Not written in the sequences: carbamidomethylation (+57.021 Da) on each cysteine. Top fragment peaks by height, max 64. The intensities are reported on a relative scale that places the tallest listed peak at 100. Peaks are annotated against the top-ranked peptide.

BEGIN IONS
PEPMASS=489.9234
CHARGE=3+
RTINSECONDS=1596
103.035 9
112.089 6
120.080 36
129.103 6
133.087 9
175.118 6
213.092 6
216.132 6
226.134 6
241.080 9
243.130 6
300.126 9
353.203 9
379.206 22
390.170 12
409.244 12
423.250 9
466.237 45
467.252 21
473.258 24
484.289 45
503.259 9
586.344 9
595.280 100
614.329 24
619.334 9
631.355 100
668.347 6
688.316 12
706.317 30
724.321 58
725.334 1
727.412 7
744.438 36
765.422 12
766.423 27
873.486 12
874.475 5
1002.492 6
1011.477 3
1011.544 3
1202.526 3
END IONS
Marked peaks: 120.080 [Imm-F], 175.118 [y1], 243.130 [internal-IE], 379.206 [y3], 466.237 [y4], 467.252 [b4-NH3], 484.289 [b4], 503.259 [internal-LNQF], 595.280 [y5], 614.329 [b5-NH3], 631.355 [b5], 706.317 [y6-H2O], 724.321 [y6], 727.412 [b6-NH3], 744.438 [b6], 873.486 [b7]
Plausible peptides:
#1 KLNQFIEESGFR (0.99)
Formula: C66H102N18O20
Calculated mass: 1466.7518 Da
Precursor error: -2.3 ppm
Backbone bonds with an ion: 7 of 11
Protein: 2-oxoadipate dioxygenase/decarboxylase (LOC101503679, A0A1S2XIT9)
Position in protein: 267-278
Taxon: Cicer arietinum
Precursor neutral mass: 1466.748 Da

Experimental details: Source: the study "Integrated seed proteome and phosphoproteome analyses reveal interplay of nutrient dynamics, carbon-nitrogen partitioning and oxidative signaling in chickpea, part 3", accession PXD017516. This sample is of Cicer arietinum origin. Phenol extraction with methanolic ammonium acetate precipitation, TFE-based in-solution trypsin digestion, TiO2 phosphopeptide enrichment; LC-MS/MS on TripleTOF 6600. The sample: material: seed; extract: TiO2 phosphopeptide enrichment. Peptides were produced with trypsin as the protease. For these measurements the instrument was TripleTOF 6600.